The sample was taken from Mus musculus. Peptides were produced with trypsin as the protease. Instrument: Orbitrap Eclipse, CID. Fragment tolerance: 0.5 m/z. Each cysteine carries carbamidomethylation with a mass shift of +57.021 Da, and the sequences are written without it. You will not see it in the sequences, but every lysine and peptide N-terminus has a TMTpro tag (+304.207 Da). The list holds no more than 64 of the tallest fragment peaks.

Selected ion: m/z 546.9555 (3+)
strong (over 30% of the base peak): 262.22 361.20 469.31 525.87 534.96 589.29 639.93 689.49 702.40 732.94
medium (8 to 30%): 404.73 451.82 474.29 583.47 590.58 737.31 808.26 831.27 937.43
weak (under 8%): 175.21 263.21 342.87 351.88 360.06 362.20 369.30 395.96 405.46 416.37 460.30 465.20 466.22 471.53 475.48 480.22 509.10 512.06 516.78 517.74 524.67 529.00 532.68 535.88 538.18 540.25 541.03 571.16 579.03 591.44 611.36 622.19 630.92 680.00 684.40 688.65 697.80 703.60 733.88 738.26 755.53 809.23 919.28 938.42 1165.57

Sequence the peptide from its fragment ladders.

The precursor, m/z 546.9555 with charge state 3+, has neutral mass 1637.845 Da.

The y series goes from the C-terminus, and its starting value is water plus a proton (19.018):
y1 175.21: +156.19 = R
y2 262.22: +87.01 = S
y3 361.20: +98.98 = V
y4 474.29: +113.09 = L/I
y5 589.29: +115.00 = D
y6 702.40: +113.11 = L/I
y7 831.27: +128.87 = E
From the last y ion up to MH+: 807.58 = possibly A + K(+304.21), after taking off the terminal +304.21 (order not shown)

Series: b; read from: N-terminus; start: a proton (1.007):
b? 737.31: +736.30 = a gap consistent with K(+304.21), after taking off the terminal +304.21
b? 808.26: +70.95 = A
b? 937.43: +129.17 = E
b? 1165.57: +228.14 = possibly D + L/I, or E + V, or M + P, or N + N (order not shown)

Sequence with mass gaps: {736.30}AELDLVSR. Read L as L or I.

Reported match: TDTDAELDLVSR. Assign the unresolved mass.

736.30 Da is [TMTpro]-TDTD, whose residues add up to 736.356.
Its calculated mass is 1637.843 Da, and the precursor gives 1637.845.

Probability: 0.99
Peaks accounted for: b10++ = 689.49, b7++ = 525.87, b9++ = 639.93, b6++ = 469.31, y5 = 589.29, b11++ = 732.94, y2 = 262.22, y6 = 702.40, y3 = 361.20, b8++ = 583.47, b5++ = 404.73, b6 = 937.43, y4 = 474.29, b4 = 737.31, y8++ = 451.82, y7 = 831.27, b5 = 808.26, y1 = 175.21, y6++ = 351.88, b7-H2O++ = 516.78, b6 iso1 = 938.42, y7++ = 416.37, b8 = 1165.57, y6-H2O = 684.40, y3 iso1 = 362.20, y4 iso1 = 475.48, b4 iso1 = 738.26, b5 iso1 = 809.23